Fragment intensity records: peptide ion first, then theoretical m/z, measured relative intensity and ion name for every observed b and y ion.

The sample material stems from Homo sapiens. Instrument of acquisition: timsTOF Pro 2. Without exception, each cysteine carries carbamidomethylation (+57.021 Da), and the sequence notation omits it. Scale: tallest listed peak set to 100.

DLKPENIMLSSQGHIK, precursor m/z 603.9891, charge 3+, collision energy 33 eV
"260.20","94" (y2+)
"582.34","78" (y5+)
"697.35","46" (b6+)
"727.38","57" (y13++)
"756.40","41" (y7+)
"810.44","100" (b7+)
"832.43","69" (b15++)
"869.48","28" (y8+)
"1000.52","30" (y9+)

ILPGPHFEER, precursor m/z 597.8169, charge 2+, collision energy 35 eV
"304.16","68" (y2+)
"433.20","53" (y3+)
"580.27","77" (y4+)
"717.33","93" (y5+)
"814.38","39" (y6+)
"871.41","100" (y7+)
"891.47","59" (b8+)
"968.46","89" (y8+)

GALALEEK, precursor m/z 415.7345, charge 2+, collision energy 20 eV
"242.15","42" (b3+)
"276.16","51" (y2+)
"313.19","35" (b4+)
"405.20","35" (y3+)
"518.28","29" (y4+)
"589.32","100" (y5+)
"684.36","29" (b7+)
"702.40","33" (y6+)

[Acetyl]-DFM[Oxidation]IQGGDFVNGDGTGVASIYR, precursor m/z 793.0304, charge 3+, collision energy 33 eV
"338.18","42" (y2+)
"538.30","64" (y4+)
"609.34","100" (y5+)
"708.40","44" (y6+)
"765.43","68" (y7+)
"866.47","22" (y8+)
"923.49","63" (y9+)
"1038.52","78" (y10+)
"1095.54","26" (y11+)
"1110.52","69" (y21++)

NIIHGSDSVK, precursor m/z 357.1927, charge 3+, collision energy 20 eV
"333.21","17" (y3+)
"365.18","73" (y7++)
"421.72","84" (y8++)
"448.24","24" (y4+)
"478.26","17" (y9++)
"535.27","18" (y5+)
"592.29","100" (y6+)
"729.35","17" (y7+)
"737.36","13" (b7+)
"824.39","4" (b8+)
"842.44","12" (y8+)

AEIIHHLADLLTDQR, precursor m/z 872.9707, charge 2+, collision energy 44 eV
"303.18","89" (y2+)
"314.17","33" (b3+)
"418.20","30" (y3+)
"427.26","31" (b4+)
"519.25","33" (y4+)
"564.31","58" (b5+)
"632.34","65" (y5+)
"701.37","65" (b6+)
"745.42","95" (y6+)
"814.46","70" (b7+)
"860.45","38" (y7+)
"885.49","39" (b8+)
"931.48","82" (y8+)
"1000.52","20" (b9+)
"1044.57","100" (y9+)
"1113.61","15" (b10+)
"1181.63","37" (y10+)
"1226.69","13" (b11+)
"1318.69","17" (y11+)
"1431.77","16" (y12+)
"1442.76","15" (b13+)
"1570.82","10" (b14+)

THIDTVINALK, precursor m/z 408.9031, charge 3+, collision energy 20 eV
"239.11","100" (b2+)
"260.20","85" (y2+)
"445.28","79" (y4+)
"467.22","99" (b4+)
"558.36","78" (y5+)
"568.27","81" (b5+)
"667.34","76" (b6+)
"965.51","71" (b9+)

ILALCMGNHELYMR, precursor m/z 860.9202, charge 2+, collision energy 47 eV
"227.18","27" (b2+)
"298.21","43" (b3+)
"306.16","39" (y2+)
"411.30","29" (b4+)
"469.22","65" (y3+)
"571.33","13" (b5+)
"582.31","28" (y4+)
"702.37","11" (b6+)
"711.35","50" (y5+)
"759.39","10" (b7+)
"848.41","74" (y6+)
"873.43","17" (b8+)
"962.45","42" (y7+)
"1010.49","7" (b9+)
"1019.47","100" (y8+)
"1139.53","8" (b10+)
"1150.51","43" (y9+)
"1252.62","18" (b11+)
"1310.54","54" (y10+)
"1415.68","7" (b12+)
"1423.63","7" (y11+)
"1494.67","8" (y12+)
"1607.75","19" (y13+)

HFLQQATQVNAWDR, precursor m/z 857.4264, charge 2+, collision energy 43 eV
"285.13","81" (b2+)
"290.15","17" (y2+)
"398.22","100" (b3+)
"476.23","34" (y3+)
"526.28","62" (b4+)
"547.26","35" (y4+)
"654.34","31" (b5+)
"661.31","52" (y5+)
"725.37","37" (b6+)
"760.37","25" (y6+)
"826.42","22" (b7+)
"888.43","57" (y7+)
"954.48","51" (b8+)
"989.48","47" (y8+)
"1053.55","22" (b9+)
"1060.52","77" (y9+)
"1167.59","38" (b10+)
"1188.58","42" (y10+)
"1238.63","21" (b11+)
"1316.63","20" (y11+)
"1424.71","4" (b12+)
"1429.72","30" (y12+)
"1576.79","21" (y13+)

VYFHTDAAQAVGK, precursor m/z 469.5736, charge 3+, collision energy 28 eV
"303.20","73" (y3+)
"374.24","69" (y4+)
"453.21","85" (b8++)
"499.26","71" (y10++)
"502.30","67" (y5+)
"573.34","66" (y6+)
"644.37","100" (y7+)
"654.32","93" (y12++)
"759.40","67" (y8+)
"763.34","62" (b6+)
"834.38","28" (b7+)
"860.45","51" (y9+)
"905.42","73" (b8+)
"997.51","62" (y10+)

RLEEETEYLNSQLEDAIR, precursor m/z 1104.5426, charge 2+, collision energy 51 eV
"359.24","81" (y3+)
"399.24","89" (b3+)
"474.27","100" (y4+)
"528.28","55" (b4+)
"603.31","95" (y5+)
"657.32","53" (b5+)
"887.41","11" (b7+)
"1163.56","68" (b9+)

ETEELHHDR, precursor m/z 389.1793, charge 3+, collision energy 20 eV
"282.64","38" (y4++)
"290.15","33" (y2+)
"339.18","36" (y5++)
"403.70","59" (y6++)
"427.20","62" (y3+)
"468.22","100" (y7++)
"489.18","11" (b4+)
"518.74","44" (y8++)
"564.26","33" (y4+)
"677.35","33" (y5+)
"806.39","21" (y6+)